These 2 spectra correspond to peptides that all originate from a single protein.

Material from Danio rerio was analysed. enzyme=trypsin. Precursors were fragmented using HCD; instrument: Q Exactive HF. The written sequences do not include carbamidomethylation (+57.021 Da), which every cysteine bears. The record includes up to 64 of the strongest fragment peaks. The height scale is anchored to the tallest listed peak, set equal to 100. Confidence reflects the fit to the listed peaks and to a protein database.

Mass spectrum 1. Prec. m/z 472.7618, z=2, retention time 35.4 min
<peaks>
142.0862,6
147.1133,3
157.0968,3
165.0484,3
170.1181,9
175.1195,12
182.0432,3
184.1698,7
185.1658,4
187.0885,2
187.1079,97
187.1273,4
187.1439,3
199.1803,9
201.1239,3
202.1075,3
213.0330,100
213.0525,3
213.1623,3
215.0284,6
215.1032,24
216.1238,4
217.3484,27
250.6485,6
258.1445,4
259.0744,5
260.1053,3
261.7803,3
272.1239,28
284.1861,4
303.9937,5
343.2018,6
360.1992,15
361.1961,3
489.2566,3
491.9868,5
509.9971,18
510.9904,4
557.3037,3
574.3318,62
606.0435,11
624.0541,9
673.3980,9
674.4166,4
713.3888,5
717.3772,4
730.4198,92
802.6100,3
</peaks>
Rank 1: DVGVTLGQR
Estimated probability: 0.99
Peak labels:
<peaks>
142.0862,6 <?>
147.1133,3 <?>
157.0968,3 <internal VG>
165.0484,3 <?>
170.1181,9 <?>
175.1195,12 <y1>
182.0432,3 <?>
184.1698,7 <?>
185.1658,4 <?>
187.0885,2 <?>
187.1079,97 <a2>
187.1273,4 <?>
187.1439,3 <?>
199.1803,9 <?>
201.1239,3 <internal VT>
202.1075,3 <?>
213.0330,100 <?>
213.0525,3 <?>
213.1623,3 <?>
215.0284,6 <?>
215.1032,24 <b2>
216.1238,4 <?>
217.3484,27 <?>
250.6485,6 <?>
258.1445,4 <internal GVT>
259.0744,5 <?>
260.1053,3 <?>
261.7803,3 <?>
272.1239,28 <b3>
284.1861,4 <?>
303.9937,5 <?>
343.2018,6 <?>
360.1992,15 <y3>
361.1961,3 <?>
489.2566,3 <?>
491.9868,5 <?>
509.9971,18 <?>
510.9904,4 <?>
557.3037,3 <y5-NH3>
574.3318,62 <y5>
606.0435,11 <?>
624.0541,9 <?>
673.3980,9 <y6>
674.4166,4 <?>
713.3888,5 <y7-NH3>
717.3772,4 <?>
730.4198,92 <y7>
802.6100,3 <?>
</peaks>

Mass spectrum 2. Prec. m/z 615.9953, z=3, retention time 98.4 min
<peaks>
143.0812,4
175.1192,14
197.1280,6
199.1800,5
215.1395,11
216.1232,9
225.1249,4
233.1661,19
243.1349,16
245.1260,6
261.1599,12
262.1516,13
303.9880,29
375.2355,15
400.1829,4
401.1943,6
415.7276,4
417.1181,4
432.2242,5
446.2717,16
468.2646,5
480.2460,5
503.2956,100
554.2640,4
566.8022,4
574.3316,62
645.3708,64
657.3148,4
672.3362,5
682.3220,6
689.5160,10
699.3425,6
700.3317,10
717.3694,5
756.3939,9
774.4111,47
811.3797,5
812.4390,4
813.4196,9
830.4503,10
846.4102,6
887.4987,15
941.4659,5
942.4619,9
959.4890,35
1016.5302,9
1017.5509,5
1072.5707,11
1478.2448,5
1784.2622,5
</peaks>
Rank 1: IFNGLDGIEIEAAGALSR
Estimated probability: 0.99
Peak labels:
<peaks>
143.0812,4 <internal AA>
175.1192,14 <y1>
197.1280,6 <?>
199.1800,5 <?>
215.1395,11 <internal IE-CO>
216.1232,9 <?>
225.1249,4 <internal IE-H2O>
233.1661,19 <a2>
243.1349,16 <internal IE>
245.1260,6 <y2-NH3>
261.1599,12 <b2>
262.1516,13 <y2>
303.9880,29 <?>
375.2355,15 <y3>
400.1829,4 <internal NGLD>
401.1943,6 <?>
415.7276,4 <?>
417.1181,4 <?>
432.2242,5 <b4>
446.2717,16 <y4>
468.2646,5 <?>
480.2460,5 <?>
503.2956,100 <y5>
554.2640,4 <?>
566.8022,4 <?>
574.3316,62 <y6>
645.3708,64 <y7>
657.3148,4 <?>
672.3362,5 <?>
682.3220,6 <?>
689.5160,10 <?>
699.3425,6 <b7-H2O>
700.3317,10 <b7-NH3>
717.3694,5 <?>
756.3939,9 <y8-H2O>
774.4111,47 <y8>
811.3797,5 <?>
812.4390,4 <b8-H2O>
813.4196,9 <b8-NH3>
830.4503,10 <b8>
846.4102,6 <?>
887.4987,15 <y9>
941.4659,5 <b9-H2O>
942.4619,9 <b9-NH3>
959.4890,35 <b9>
1016.5302,9 <y10>
1017.5509,5 <?>
1072.5707,11 <b10>
1478.2448,5 <?>
1784.2622,5 <?>
</peaks>

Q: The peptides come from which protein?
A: Neurotrimin (ntm, E7FH58).

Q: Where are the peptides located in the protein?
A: DVGVTLGQR (224-232), IFNGLDGIEIEAAGALSR (256-273).

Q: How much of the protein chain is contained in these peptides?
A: Residues covered: 27; residues in the protein: 375; coverage: 7%.